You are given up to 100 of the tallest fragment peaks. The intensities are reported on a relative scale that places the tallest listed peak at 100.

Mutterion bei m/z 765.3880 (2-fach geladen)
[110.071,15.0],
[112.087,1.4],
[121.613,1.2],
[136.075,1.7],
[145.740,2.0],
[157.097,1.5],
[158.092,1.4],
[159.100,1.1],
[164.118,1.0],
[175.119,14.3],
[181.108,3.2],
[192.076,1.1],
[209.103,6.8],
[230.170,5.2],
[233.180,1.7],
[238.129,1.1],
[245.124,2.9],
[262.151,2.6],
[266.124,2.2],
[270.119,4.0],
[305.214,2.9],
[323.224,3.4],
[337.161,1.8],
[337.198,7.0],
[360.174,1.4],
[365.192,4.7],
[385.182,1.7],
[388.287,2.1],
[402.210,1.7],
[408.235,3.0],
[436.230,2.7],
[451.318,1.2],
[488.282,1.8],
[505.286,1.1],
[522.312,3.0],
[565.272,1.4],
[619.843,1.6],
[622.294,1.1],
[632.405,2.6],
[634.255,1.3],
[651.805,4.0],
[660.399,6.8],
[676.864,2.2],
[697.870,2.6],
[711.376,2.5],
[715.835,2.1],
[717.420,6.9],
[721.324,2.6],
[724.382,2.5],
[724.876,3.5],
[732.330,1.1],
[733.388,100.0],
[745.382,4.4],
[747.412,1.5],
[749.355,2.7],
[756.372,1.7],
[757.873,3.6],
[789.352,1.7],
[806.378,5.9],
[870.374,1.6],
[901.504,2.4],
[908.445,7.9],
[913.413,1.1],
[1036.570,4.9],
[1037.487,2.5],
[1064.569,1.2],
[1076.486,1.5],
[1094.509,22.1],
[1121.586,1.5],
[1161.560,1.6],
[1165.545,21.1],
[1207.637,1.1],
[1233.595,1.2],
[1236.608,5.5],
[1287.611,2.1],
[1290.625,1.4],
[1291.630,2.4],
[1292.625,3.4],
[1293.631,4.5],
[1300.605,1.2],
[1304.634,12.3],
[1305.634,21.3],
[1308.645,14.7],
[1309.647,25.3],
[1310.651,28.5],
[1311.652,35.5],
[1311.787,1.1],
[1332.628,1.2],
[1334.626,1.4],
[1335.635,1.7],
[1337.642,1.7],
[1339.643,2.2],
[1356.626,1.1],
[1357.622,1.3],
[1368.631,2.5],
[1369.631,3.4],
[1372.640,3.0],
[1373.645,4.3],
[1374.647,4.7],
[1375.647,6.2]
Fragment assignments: {"112.087": "imm. R-NH3", "136.075": "imm. Y", "158.092": "y1-NH3", "175.119": "y1", "245.124": "y2-NH3", "262.151": "y2", "305.214": "cleaved tag", "402.210": "y4-CH4SO", "565.272": "y5-CH4SO", "632.405": "a3", "660.399": "b3", "717.420": "b4", "733.388": "parent-CH4SO^2+", "749.355": "y7-CH4SO", "806.378": "y8-CH4SO", "870.374": "y8", "901.504": "b6", "1036.570": "a7", "1064.569": "b7", "1121.586": "b8", "1337.642": "b10-H2O"}
Rank 1: (+42.01)-ANK(+304.21)GPSYGM(+15.99)SR
Reliability: highly likely
Modified residues: acetylation on the N-terminus, a TMTpro tag on K3 and oxidation on M9 | Precursor mass error: -0.9 ppm | Bond coverage: 7 of 10 | From protein: Transgelin (TAGLN, Q01995) | Organism: Homo sapiens | Measured neutral mass: 1528.761 Da

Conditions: Origin (species): Homo sapiens. Digestion was done with trypsin. Fragmentation was carried out by HCD, with Orbitrap Exploris 480 as the instrument.